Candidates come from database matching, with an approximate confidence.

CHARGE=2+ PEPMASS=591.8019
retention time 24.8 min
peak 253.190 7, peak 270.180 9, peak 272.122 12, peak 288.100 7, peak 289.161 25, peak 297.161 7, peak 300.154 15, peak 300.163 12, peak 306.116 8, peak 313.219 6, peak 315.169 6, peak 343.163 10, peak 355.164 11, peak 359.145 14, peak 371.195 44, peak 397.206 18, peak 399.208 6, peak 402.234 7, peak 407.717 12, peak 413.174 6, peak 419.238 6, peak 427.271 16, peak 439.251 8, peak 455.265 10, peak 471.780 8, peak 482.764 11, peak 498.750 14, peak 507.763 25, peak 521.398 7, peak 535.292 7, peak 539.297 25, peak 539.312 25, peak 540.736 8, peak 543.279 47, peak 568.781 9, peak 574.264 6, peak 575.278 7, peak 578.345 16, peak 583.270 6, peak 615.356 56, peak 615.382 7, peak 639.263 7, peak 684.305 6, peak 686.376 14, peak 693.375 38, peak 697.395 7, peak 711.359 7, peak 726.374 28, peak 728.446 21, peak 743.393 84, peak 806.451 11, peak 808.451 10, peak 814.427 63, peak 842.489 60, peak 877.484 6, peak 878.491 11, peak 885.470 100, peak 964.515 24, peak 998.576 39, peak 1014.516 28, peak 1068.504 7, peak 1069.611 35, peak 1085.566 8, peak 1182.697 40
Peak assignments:
- 288.100: b3-H2O
- 306.116: b3
- 359.145: b4-H2O
- 439.251: y7 2+
- 482.764: y8 2+
- 578.345: y4
- 693.375: y5
- 806.451: y6
- 877.484: y7
- 964.515: y8
Suggested sequence: SMSAIDFKQR (good)
Theoretical neutral mass: 1181.5863 Da; Precursor mass error: +2.5 ppm; Bond coverage: 5 of 9; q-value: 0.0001; Taxon: Caulobacter vibrioides; Neutral mass: 1181.589 Da; Stretches of unproven order: S1-M2, F7-R10
Probable co-eluting peptide: IAGVNIPTNKR (2+, m/z 591.85): b5 455.265, y5 615.356, y6 728.446, y7 842.489, y9 998.576, y10 1069.611

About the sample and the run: The sample under study is from Caulobacter vibrioides NA1000. The sample: strain: NA1000; material: whole cells. Peptides were generated by digestion with trypsin. The data come from timsTOF Pro.